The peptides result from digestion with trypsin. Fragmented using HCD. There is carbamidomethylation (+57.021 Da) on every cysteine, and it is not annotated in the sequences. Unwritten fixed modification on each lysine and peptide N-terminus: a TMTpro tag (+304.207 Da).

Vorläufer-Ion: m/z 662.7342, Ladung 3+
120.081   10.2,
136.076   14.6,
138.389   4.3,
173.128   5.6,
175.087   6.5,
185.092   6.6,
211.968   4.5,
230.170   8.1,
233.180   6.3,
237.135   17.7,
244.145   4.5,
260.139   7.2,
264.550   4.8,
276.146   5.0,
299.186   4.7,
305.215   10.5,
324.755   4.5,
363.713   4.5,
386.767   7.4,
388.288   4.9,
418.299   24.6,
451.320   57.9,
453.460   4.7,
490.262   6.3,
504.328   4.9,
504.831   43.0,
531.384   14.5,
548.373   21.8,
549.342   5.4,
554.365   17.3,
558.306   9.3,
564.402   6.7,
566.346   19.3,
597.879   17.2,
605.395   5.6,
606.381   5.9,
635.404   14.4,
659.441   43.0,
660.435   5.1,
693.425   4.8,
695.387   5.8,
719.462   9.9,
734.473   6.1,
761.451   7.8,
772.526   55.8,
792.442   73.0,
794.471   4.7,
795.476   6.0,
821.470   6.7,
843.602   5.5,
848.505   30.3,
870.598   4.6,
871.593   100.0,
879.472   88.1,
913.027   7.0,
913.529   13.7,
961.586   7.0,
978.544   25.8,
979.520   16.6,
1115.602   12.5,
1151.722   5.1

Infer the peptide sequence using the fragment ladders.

Given a precursor m/z of 662.7342 and a charge of 3+, the neutral mass equals 1985.181 Da.

y series read C-terminus first; origin at water plus a proton (19.018):
y1 451.320: +432.302 = K(+304.21)
y2 566.346: +115.026 = D
y3 695.387: +129.041 = E
y4 792.442: +97.055 = P
y5 879.472: +87.030 = S
y6 978.544: +99.072 = V
y7 1115.602: +137.058 = H
From: last y ion; to: whole peptide (MH+); difference: 870.59 = residues left unassigned

b series from the N-terminal end, starting value H+ (1.007):
b1 418.299: +417.292 = L/I with the terminal +304.21
b2 531.384: +113.085 = L/I
b3 659.441: +128.057 = Q
b4 772.526: +113.085 = L/I
b5 871.593: +99.067 = V

The assignment is ILQLVHVSPEDK, and calculation gives its mass as 1985.181 Da. The ladders do not distinguish L from I.

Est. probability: 0.99
Peaks accounted for:
185.09: int(SP)
237.14: int(VH)
305.22: tag ion
418.30: b1
451.32: y1
504.83: b6^2
531.38: b2
554.37: b7^2
558.31: y7^2
566.35: y2
597.88: b8^2
659.44: b3
695.39: y3
772.53: b4
792.44: y4
843.60: a5
871.59: b5
879.47: y5
978.54: y6
1115.60: y7